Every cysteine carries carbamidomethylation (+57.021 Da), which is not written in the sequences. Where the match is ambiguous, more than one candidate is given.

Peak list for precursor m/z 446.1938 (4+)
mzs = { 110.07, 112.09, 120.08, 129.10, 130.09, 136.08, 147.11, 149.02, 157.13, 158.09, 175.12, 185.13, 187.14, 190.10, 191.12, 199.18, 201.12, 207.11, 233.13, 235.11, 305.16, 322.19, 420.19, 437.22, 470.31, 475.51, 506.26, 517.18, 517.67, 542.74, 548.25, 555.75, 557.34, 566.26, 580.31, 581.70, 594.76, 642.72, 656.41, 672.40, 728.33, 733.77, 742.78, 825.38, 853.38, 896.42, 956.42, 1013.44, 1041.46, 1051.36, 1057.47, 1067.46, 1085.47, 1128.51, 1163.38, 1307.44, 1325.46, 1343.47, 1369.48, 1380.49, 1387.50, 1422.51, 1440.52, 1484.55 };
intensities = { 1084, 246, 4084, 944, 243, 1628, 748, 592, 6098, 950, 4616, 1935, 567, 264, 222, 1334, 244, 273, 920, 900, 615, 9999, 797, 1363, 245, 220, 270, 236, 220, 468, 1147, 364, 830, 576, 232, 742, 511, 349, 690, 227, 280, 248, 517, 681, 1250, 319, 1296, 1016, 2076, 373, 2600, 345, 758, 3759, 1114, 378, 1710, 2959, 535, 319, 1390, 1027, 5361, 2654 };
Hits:
  ALLPYEQMTMEDFR, carrying a calcium ion in place of two protons (+37.947 Da) at an undetermined site (90%)
Source protein: ATP synthase subunit d, mitochondrial (LOC118272318, A0A2H1W3Y3)
Position in protein: 123-136
Observed mass: 1780.746 Da
Peak labels: 112.09 immonium R-NH3 | 120.08 immonium F | 136.08 immonium Y | 157.13 a2 | 158.09 y1-NH3 | 175.12 y1 | 185.13 b2 | 305.16 y2-NH3 | 322.19 y2 | 420.19 y3-NH3 | 437.22 y3 | 548.25 y4-H2O | 566.26 y4 | 733.77 y11-H2O++ | 742.78 y11++ | 825.38 a7 | 853.38 b7 | 1057.47 a9 | 1067.46 b9-H2O | 1085.47 b9 | 1369.48 y10-H2O | 1387.50 y10 | 1484.55 y11

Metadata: The study covers Spodoptera frugiperda and Trichoplusia ni. Recorded for this sample: strain: Sf21; material: cells; extract: tryptic peptides, high pH reversed-phase prefractionated; method: MaxQuant Andromeda peak list, HCD FTMS. Digestion protease: trypsin. Fragment m/z values are singly charged equivalents where a charge could be assigned, and as recorded otherwise.